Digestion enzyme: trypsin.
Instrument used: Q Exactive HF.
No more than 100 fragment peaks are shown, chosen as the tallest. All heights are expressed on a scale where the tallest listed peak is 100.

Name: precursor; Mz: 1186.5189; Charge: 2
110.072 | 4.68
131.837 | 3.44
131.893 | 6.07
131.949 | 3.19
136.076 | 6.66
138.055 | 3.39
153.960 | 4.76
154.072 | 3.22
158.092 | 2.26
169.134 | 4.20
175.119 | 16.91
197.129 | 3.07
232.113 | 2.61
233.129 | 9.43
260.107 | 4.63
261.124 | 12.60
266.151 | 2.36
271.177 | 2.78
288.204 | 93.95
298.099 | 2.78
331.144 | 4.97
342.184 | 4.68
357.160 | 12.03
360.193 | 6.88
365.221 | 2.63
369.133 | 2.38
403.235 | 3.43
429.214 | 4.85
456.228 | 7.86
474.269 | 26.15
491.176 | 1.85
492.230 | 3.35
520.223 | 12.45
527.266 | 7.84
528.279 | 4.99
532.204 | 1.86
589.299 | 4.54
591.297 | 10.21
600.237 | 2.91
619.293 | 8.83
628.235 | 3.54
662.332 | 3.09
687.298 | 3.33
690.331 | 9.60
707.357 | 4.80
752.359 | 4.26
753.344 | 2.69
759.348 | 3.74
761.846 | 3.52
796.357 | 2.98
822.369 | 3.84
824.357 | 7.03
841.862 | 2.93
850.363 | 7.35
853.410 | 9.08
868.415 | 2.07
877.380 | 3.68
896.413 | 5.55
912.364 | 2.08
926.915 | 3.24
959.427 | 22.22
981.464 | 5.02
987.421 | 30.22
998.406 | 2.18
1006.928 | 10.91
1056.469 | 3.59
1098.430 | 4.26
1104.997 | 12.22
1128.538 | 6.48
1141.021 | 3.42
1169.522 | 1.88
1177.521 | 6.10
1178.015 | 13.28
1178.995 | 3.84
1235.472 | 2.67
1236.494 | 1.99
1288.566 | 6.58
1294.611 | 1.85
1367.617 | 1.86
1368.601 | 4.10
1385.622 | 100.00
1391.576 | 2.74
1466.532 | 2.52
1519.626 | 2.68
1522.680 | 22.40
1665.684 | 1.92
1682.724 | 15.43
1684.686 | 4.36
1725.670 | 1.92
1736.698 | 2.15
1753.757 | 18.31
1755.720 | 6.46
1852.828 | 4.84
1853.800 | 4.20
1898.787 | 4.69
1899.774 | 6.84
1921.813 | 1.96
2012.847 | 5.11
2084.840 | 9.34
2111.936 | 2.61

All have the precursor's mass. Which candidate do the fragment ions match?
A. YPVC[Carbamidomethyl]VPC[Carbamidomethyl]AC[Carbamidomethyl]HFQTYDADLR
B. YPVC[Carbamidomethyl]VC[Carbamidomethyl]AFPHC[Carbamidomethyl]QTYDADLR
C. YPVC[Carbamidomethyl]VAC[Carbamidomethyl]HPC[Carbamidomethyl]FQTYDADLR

Option C: YPVC[Carbamidomethyl]VAC[Carbamidomethyl]HPC[Carbamidomethyl]FQTYDADLR. b and y ions matched: 26 for A, 28 for B and 35 for C.

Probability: 99%
Peak assignments:
mz,ion
1385.62,y11
288.20,y2
987.42,b8
474.27,y4
1522.68,y12
959.43,a8
1753.76,y14
175.12,y1
1682.72,y13
1178.02,p-17^2
261.12,b2
520.22,b4
1105.00,y18^2
357.16,internal-PVC[Carbamidomethyl]
1006.93,y16^2
591.30,a5
690.33,b6
233.13,a2
2084.84,b17
853.41,y7
619.29,b5
456.23,internal-PVC[Carbamidomethyl]V
527.27,internal-PVC[Carbamidomethyl]VA
850.36,b7
360.19,b3
1899.77,b15 M+1
136.08,immonium Y
1288.57,y10
1128.54,y9
1177.52,p-18^2
2012.85,y16
981.46,y8
331.14,internal-C[Carbamidomethyl]VA
1852.83,y15
1898.79,b15
110.07,immonium H
342.18,b3-18
260.11,internal-VC[Carbamidomethyl]
589.30,y5
752.36,y6
169.13,internal-PV-28
1368.60,y11-17
822.37,a7
877.38,y14^2
1056.47,y17^2
761.85,y12^2
403.24,y3
492.23,a4
687.30,internal-PVC[Carbamidomethyl]VAC[Carbamidomethyl]
926.92,y15^2
662.33,a6
197.13,internal-PV
841.86,y13^2
271.18,y2-17
298.10,internal-C[Carbamidomethyl]H
1391.58,b11
1519.63,b12
2111.94,y17
232.11,internal-VC[Carbamidomethyl]-28
369.13,internal-AC[Carbamidomethyl]H
158.09,y1-17
998.41,y16-17^2
1665.68,y13-17
1367.62,y11-18
491.18,internal-C[Carbamidomethyl]VAC[Carbamidomethyl]